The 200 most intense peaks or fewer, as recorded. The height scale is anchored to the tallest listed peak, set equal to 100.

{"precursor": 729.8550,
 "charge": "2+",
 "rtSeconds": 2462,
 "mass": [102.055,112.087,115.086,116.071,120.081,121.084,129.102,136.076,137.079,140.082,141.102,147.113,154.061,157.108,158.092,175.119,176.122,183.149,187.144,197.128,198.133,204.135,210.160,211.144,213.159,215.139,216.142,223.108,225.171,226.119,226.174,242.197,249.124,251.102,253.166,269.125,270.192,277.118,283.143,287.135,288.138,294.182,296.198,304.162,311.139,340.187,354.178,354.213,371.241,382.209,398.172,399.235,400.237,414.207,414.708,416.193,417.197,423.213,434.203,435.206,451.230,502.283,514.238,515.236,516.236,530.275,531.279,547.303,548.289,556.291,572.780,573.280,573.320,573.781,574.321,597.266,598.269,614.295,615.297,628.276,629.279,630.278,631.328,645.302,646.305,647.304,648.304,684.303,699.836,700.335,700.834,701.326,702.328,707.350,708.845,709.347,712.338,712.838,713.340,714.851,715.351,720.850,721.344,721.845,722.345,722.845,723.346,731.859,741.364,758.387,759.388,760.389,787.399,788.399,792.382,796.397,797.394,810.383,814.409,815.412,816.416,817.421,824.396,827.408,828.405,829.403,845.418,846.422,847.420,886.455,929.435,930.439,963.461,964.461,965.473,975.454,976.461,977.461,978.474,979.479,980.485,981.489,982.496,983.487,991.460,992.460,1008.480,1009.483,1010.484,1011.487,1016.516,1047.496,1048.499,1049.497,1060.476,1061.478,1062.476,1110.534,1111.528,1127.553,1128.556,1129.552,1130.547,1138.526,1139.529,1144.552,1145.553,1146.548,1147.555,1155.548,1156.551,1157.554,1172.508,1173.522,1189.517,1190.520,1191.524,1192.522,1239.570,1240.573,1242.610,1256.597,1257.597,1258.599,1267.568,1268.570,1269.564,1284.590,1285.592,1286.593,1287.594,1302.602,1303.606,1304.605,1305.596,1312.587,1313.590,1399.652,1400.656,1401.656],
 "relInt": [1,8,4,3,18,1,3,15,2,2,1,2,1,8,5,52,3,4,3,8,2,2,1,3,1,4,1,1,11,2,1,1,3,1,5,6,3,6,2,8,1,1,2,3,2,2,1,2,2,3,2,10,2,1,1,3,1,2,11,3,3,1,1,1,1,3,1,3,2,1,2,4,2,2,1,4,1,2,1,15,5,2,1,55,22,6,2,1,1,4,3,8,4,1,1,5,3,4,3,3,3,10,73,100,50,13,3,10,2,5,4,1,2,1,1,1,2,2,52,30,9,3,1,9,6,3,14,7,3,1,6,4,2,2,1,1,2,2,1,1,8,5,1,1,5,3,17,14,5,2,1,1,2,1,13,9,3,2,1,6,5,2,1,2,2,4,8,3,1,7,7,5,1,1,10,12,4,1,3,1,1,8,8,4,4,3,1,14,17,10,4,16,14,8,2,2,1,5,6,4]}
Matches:
1. RLEMDISYFER	near certain
Modifications: none | Molecular formula: C64H99N17O20S | Calculated mass: 1457.6973 Da | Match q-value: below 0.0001 | Order not shown by the fragments: none
Peak annotations:
102.06  E immonium
112.09  R-NH3 immonium
120.08  F immonium
121.08  F immonium isotope
136.08  Y immonium
137.08  Y immonium isotope
157.11  y1-H2O
158.09  y1-NH3
175.12  y1
176.12  y1 isotope
223.11  int SY-CO
242.20  a2
249.12  int FE-CO
251.10  int SY
253.17  b2-NH3
270.19  b2
277.12  int FE
283.14  int YF-CO
287.14  y2-NH3
288.14  y2-NH3 isotope
304.16  y2
311.14  int YF
371.24  a3
382.21  b3-NH3
398.17  int SYF
399.24  b3
400.24  b3 isotope
414.21  b7-H2O^2
414.71  b7-H2O^2 isotope
423.21  b7^2
434.20  y3-NH3
435.21  y3-NH3 isotope
451.23  y3
502.28  a4
530.28  b4
531.28  b4 isotope
597.27  y4-NH3
598.27  y4-NH3 isotope
614.30  y4
615.30  y4 isotope
628.28  b5-NH3
629.28  b5-NH3 isotope
630.28  b5-NH3 2nd isotope
645.30  b5
646.31  b5 isotope
647.30  b5 2nd isotope
648.30  b5 3rd isotope
684.30  y5-NH3
701.33  y5
702.33  y5 isotope
720.85  precursor-H2O^2
721.34  precursor-NH3^2
721.85  precursor-NH3^2 isotope
722.35  precursor-NH3^2 2nd isotope
722.85  precursor-NH3^2 3rd isotope
741.36  b6-NH3
758.39  b6
759.39  b6 isotope
760.39  b6 2nd isotope
796.40  y6-H2O
814.41  y6
815.41  y6 isotope
816.42  y6 2nd isotope
817.42  a7
827.41  b7-H2O
828.41  b7-H2O isotope
829.40  b7-H2O 2nd isotope
845.42  b7
846.42  b7 isotope
847.42  b7 2nd isotope
929.44  y7
930.44  y7 isotope
980.49  a8
981.49  a8 isotope
982.50  a8 2nd isotope
991.46  b8-NH3
992.46  b8-NH3 isotope
1008.48  b8
1009.48  b8 isotope
1010.48  b8 2nd isotope
1011.49  b8 3rd isotope
1060.48  y8
1061.48  y8 isotope
1062.48  y8 2nd isotope
1127.55  a9
1128.56  a9 isotope
1129.55  a9 2nd isotope
1130.55  a9 3rd isotope
1138.53  b9-NH3
1139.53  b9-NH3 isotope
1155.55  b9
1156.55  b9 isotope
1157.55  b9 2nd isotope
1189.52  y9
1190.52  y9 isotope
1191.52  y9 2nd isotope
1192.52  y9 3rd isotope
1256.60  a10
1257.60  a10 isotope
1258.60  a10 2nd isotope
1267.57  b10-NH3
1268.57  b10-NH3 isotope
1269.56  b10-NH3 2nd isotope
1284.59  b10
1285.59  b10 isotope
1286.59  b10 2nd isotope
1287.59  b10 3rd isotope
1302.60  y10
1303.61  y10 isotope
1304.61  y10 2nd isotope

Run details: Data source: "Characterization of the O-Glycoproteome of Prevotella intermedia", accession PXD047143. The origin of the sample is Prevotella intermedia ATCC 25611 = DSM 20706. Digestion of the proteins employed trypsin. Spectra from Orbitrap Fusion Lumos.